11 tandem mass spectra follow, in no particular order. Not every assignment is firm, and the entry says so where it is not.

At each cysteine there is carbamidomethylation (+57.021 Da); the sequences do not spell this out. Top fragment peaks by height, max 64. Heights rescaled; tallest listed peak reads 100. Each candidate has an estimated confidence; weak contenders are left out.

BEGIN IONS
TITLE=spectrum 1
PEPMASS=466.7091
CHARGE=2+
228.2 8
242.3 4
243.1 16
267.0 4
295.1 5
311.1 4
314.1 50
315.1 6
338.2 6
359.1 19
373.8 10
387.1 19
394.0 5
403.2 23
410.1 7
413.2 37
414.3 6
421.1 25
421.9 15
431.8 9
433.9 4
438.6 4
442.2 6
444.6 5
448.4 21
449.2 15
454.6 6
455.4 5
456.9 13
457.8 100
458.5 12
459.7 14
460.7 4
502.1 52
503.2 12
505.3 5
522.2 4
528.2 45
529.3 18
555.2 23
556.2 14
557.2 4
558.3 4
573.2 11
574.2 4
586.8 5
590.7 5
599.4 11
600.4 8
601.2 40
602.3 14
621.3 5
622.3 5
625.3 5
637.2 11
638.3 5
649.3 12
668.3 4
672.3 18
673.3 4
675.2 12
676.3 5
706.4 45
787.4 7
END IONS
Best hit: EGAFDVASH, probability 99%
Modified residues: none | Molecular formula: C40H57N11O15 | Calculated monoisotopic mass: 931.4036 Da | Cleavages seen: 6 of 8 | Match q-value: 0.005 | Neutral mass: 931.404 Da
Peak annotations: prec-H2O 2+ (457.8), b5-H2O (502.1), y3 (314.1), y5 (528.2), b6-H2O (601.2), y4 (413.2), b4-H2O (387.1), y5 isotope (529.3), b7-H2O (672.3), y2 (243.1), b6-H2O isotope (602.3), b5-H2O isotope (503.2), y6 (675.2), y7 2+ (373.8), y4 isotope (414.3), y6 isotope (676.3), b7-H2O isotope (673.3)

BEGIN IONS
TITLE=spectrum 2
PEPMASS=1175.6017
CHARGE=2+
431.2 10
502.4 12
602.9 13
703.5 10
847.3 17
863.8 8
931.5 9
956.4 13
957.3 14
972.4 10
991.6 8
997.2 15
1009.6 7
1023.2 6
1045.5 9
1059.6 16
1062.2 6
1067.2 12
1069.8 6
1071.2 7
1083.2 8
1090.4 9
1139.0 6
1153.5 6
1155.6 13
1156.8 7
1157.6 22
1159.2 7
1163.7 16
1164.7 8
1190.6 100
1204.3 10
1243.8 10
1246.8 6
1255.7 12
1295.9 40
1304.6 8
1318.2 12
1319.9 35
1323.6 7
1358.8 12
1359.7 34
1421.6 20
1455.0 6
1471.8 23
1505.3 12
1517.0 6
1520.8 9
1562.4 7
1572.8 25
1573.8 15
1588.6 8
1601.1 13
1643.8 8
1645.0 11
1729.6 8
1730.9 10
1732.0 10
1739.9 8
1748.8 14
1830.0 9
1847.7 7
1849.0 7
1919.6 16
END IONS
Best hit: QLDYVSATIDALEEVVTAAQGR isolated at M+1, probability 99%
Modified residues: none | Molecular formula: C101H165N27O37 | Calculated monoisotopic mass: 2348.1860 Da | Cleavages seen: 11 of 21 | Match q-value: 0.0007 | Neutral mass: 2349.189 Da (M+1 peak)
Peak annotations: y15 (1572.8), y14 (1471.8), y10 (1059.6), y15 isotope (1573.8), y19 2+ (997.2), y11-NH3 (1155.6), y5 (502.4), y13 (1358.8), y4 (431.2), y12 (1243.8), y17 (1730.9), y17 isotope (1732.0), y18 (1830.0), a14 (1520.8), y16 (1643.8), b9 (991.6)

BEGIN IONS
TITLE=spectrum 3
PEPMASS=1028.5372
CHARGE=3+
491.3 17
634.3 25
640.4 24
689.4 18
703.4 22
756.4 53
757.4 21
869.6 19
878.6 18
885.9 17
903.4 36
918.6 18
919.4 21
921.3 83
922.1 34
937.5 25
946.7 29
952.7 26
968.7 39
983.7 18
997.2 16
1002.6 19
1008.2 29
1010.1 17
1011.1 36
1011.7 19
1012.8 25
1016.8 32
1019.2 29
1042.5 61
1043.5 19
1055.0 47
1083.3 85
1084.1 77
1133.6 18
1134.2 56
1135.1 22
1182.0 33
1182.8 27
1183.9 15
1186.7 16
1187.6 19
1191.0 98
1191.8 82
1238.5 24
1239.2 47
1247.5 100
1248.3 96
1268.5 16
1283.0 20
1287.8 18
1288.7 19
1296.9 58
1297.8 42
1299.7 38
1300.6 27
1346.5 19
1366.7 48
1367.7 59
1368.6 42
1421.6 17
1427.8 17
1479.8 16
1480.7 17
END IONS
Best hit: VEYVVLNTGATMPLVGLGTGSDGSLPLHER isolated at M+1, probability 90%
Modified residues: none | Molecular formula: C135H220N36O44S | Calculated monoisotopic mass: 3081.5805 Da | Cleavages seen: 12 of 29 | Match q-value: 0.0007 | Source protein: NADP-dependent oxidoreductase domain-containing protein (KP509_38G038200, A0A8T2Q4S2) | Residues: 2-31 | Neutral mass: 3082.590 Da (M+1 peak)
Peak annotations: y25 2+ (1247.5), y24 2+ (1191.0), y22 2+ (1083.3), y26 2+ (1296.9), y23 3+ (756.4), y21 2+ (1055.0), y19 2+ (968.7), y18 2+ (903.4), y20 2+ (1019.2), y5-NH3 (634.3), b6 (703.4), y27 2+ (1346.5), y26-H2O 2+ (1287.8), y23 2+ (1133.6), b8 (918.6), y28 2+ (1427.8), y20-H2O 2+ (1010.1), b4 (491.3), y12 (1268.5)

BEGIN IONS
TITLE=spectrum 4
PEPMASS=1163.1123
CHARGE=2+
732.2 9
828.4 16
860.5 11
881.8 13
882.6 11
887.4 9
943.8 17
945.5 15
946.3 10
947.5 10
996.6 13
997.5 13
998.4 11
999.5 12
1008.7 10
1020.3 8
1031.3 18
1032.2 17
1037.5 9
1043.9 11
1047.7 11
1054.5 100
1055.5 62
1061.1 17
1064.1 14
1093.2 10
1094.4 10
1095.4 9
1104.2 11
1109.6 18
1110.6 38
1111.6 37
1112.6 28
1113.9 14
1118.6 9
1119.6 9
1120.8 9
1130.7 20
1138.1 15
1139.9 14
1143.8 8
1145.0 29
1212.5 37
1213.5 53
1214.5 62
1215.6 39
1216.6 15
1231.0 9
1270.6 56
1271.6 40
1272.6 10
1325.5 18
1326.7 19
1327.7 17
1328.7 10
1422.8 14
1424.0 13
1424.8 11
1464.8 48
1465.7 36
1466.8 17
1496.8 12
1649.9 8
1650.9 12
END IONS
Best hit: WFLDIGKPVVDPEGPSPELTK isolated at M+1, probability 75%
Neutral mass: 2324.210 Da (M+1 peak)
Peak annotations: y10 (1054.5), y10 isotope (1055.5), b11 (1270.6), y14 (1464.8), b11 isotope (1271.6), y14 isotope (1465.7), y8 (828.4), b13 (1496.8), b15 (1650.9), b7 (860.5), b6 (732.2), y10-NH3 (1037.5), y16 (1649.9)

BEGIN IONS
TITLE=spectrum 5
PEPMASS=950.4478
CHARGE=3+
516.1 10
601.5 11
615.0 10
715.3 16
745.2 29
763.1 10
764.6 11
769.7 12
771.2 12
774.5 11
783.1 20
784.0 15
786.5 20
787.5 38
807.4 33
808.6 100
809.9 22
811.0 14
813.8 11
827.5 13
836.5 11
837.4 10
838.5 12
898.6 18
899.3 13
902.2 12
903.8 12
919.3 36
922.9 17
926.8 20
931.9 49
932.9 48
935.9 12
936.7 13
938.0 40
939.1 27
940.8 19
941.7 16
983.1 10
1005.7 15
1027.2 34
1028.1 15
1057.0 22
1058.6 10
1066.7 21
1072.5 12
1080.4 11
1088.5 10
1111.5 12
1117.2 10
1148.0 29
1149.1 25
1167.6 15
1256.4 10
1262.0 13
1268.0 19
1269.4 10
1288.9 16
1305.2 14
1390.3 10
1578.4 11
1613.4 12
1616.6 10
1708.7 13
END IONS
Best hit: AALNAIYSDPGTSQFGDIEDPAVDEPR isolated at M+1, probability 90%
Modified residues: none | Molecular formula: C123H186N32O46 | Calculated monoisotopic mass: 2847.3199 Da | Cleavages seen: 9 of 26 | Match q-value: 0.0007 | Source protein: DRBM domain-containing protein (KP509_02G065600, A0A8T2VDT6) | Residues: 142-168 | Neutral mass: 2848.322 Da (M+1 peak)
Peak annotations: b9 (919.3), y9 (1027.2), y21 2+ (1148.0), y20 2+ (1066.7), y7 (783.1), b25 2+ (1288.9), y9 isotope (1028.1), b17 (1708.7), b9-NH3 or b18-H2O 2+ (902.2), y4 (516.1), y5 (615.0), b22 2+ (1117.2)

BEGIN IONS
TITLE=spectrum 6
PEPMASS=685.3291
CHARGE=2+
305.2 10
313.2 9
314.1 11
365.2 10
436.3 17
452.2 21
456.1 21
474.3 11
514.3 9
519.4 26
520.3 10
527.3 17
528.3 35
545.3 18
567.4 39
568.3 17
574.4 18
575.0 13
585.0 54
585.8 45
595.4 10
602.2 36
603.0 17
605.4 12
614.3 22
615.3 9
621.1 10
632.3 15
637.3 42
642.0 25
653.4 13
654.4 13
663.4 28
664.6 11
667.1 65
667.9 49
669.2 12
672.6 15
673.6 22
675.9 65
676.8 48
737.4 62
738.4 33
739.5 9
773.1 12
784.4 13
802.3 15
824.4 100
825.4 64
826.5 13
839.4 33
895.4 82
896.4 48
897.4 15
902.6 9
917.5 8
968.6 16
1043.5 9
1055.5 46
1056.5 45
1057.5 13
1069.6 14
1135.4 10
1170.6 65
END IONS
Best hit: EALCASGLDFASK isolated at M+1, probability 99%
Modified residues: only the fixed ones | Molecular formula: C58H93N15O21S | Calculated monoisotopic mass: 1367.6391 Da | Cleavages seen: 9 of 12 | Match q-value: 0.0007 | Source protein: monodehydroascorbate reductase (NADH) (KP509_33G027500, A0A8T2QPE0) | Residues: 421-433 | Neutral mass: 1368.644 Da (M+1 peak)
Peak annotations: y8 (824.4), y9 (895.4), prec-H2O 2+ (675.9), y8 isotope (825.4), y7 (737.4), y11 2+ (585.0), y9 isotope (896.4), y10 (1055.5), y5 (567.4), y10 2+ (528.3), y7 isotope (738.4), y6-NH3 (663.4), b6-H2O (614.3), y4 (452.2), b4-H2O (456.1), b5 (545.3), y5 isotope (568.3), b5-H2O (527.3), b6 (632.3), b8 (802.3), b8-H2O (784.4), b4 (474.3), b3 (314.1), y6-NH3 isotope (664.6), y3 (305.2), b11 (1135.4), b6-H2O isotope (615.3), b9 (917.5)

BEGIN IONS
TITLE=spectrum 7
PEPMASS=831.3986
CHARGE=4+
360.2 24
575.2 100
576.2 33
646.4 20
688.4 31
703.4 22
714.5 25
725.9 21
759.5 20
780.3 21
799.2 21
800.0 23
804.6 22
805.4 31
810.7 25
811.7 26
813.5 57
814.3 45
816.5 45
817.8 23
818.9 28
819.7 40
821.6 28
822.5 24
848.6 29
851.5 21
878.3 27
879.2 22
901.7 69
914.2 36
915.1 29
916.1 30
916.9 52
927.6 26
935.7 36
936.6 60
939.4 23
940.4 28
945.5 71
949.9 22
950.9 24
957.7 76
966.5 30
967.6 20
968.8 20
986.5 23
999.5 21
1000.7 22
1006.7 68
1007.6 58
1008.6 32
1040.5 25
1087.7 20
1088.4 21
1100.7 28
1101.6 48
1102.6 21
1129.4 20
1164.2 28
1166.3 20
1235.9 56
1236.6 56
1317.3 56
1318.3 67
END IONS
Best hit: GFVDSLFQGAVGVGTQHAVM[+15.9949]SSYDYISQGQR isolated at M+2, probability 90%
Modified residues: oxidation on M20 | Molecular formula: C145H218N40O48S | Calculated monoisotopic mass: 3319.5568 Da | Cleavages seen: 11 of 30 | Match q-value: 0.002 | Neutral mass: 3321.565 Da (M+2 peak)
Peak annotations: y5 (575.2), y25 3+ (901.7), y28 3+ (1006.7), b24 2+ (1235.9), b25 2+ (1317.3), y5 isotope (576.2), y6 (688.4), y8 (966.5), y20 2+ (1100.7), y3 (360.2), y26 3+ (939.4), b20-H2O 2+ or y28-H2O 3+ (1000.7), y12 2+ (725.9), y7 (851.5), b22-H2O 2+ (1087.7), y9 (1129.4), y8 isotope (967.6)

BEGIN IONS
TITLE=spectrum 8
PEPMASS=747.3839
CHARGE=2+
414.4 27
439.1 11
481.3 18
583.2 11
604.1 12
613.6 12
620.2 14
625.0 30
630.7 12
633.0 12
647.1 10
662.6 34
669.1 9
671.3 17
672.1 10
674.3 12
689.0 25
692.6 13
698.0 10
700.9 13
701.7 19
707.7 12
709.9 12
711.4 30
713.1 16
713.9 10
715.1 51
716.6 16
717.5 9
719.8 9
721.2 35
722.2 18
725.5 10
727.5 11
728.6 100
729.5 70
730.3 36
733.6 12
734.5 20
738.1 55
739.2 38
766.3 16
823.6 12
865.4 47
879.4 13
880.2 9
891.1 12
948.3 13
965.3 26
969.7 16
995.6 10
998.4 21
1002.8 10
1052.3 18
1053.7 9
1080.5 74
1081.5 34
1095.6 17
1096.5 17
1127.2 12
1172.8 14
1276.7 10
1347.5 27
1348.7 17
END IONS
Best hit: AVVETEHGEQPVAK, probability 99%
Modified residues: none | Molecular formula: C64H104N18O23 | Calculated monoisotopic mass: 1492.7522 Da | Cleavages seen: 8 of 13 | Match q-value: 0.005 | Source protein: Malate dehydrogenase (KP509_16G081700, A0A8T2T165) | Residues: 199-212 | Neutral mass: 1492.753 Da
Peak annotations: y7 (728.6), b10 (1080.5), prec-H2O 2+ (738.1), y8 (865.4), b10 isotope (1081.5), y12 2+ (662.6), y4 (414.4), b13 (1347.5), y6 (671.3), y10 (1095.6), b13 isotope (1348.7), b7 (766.3), b12 (1276.7)

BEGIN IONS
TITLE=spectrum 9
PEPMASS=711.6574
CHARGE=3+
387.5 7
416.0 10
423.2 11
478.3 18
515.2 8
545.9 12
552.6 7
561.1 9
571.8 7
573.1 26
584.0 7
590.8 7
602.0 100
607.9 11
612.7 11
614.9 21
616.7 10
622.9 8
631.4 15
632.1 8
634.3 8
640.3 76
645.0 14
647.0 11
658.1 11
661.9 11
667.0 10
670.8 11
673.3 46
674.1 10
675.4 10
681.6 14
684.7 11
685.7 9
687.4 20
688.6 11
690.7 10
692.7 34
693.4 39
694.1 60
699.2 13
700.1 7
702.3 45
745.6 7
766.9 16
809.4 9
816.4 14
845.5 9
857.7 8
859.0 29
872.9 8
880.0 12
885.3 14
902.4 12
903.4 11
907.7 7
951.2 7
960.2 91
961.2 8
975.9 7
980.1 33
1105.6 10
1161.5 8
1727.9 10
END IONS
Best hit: DVN[+0.9840]SGQSVKDEEAEEKPDR, probability 35%
Neutral mass: 2131.950 Da
Peak annotations: y16 3+ or b6 (602.0), y17 2+ (960.2), y17 3+ (640.3), y11 2+ (673.3), b18 2+ (980.1), y15 2+ (859.0), y15 3+ (573.1), y16 2+ (902.4), y4 (515.2), b11-H2O 2+ (571.8), b14 2+ (745.6), y17-H2O 2+ (951.2)

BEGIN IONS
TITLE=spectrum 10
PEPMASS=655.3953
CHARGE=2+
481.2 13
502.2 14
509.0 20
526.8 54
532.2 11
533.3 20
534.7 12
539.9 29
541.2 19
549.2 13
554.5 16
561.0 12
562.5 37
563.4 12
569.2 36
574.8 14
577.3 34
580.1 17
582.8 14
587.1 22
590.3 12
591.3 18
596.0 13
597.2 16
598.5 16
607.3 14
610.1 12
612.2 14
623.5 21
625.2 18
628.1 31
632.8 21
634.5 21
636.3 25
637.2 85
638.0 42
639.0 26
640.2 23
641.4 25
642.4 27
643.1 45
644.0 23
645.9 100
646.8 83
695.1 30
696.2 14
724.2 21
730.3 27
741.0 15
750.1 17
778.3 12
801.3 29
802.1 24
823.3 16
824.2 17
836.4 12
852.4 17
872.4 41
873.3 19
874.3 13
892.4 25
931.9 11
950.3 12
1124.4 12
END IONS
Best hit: VGPALAAGNTIVVK, probability 35%
Neutral mass: 1308.776 Da
Peak annotations: b8 (637.2), b8 isotope (638.0), y9 (872.4), y12 2+ (577.3), y8 (801.3), y7 (730.3), b6 (509.0), y9 isotope (873.3), b10 (852.4), b7 (580.1), a6 (481.2)

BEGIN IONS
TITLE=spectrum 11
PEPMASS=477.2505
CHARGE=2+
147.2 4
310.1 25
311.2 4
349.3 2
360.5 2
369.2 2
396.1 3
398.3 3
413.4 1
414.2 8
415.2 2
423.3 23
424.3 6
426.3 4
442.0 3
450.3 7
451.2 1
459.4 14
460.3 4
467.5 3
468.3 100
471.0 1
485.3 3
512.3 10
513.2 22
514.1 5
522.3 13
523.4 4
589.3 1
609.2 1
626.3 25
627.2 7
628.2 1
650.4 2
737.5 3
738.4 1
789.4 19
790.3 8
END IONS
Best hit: ESSQVLYK, probability 99%
Modified residues: none | Molecular formula: C42H68N10O15 | Calculated monoisotopic mass: 952.4866 Da | Cleavages seen: 5 of 7 | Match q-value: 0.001 | Source protein: SMP-30/Gluconolactonase/LRE-like region domain-containing protein (KP509_08G052000, A0A8T2UAG0) | Residues: 27-34 | Neutral mass: 952.486 Da
Peak annotations: prec-H2O 2+ (468.3), b6-H2O (626.3), y2 (310.1), y3 (423.3), b5-H2O (513.2), b7-H2O (789.4), y4 (522.3), b4-H2O (414.2), y3 isotope (424.3), y4 isotope (523.4), y1 (147.2), y6 (737.5), y6 isotope (738.4)

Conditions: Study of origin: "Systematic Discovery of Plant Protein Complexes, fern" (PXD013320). The sample was taken from Ceratopteris richardii. Proteins were proteolysed with trypsin. Acquisition was done on Orbitrap Fusion. MS2 resolution: low (0.5 m/z tolerance).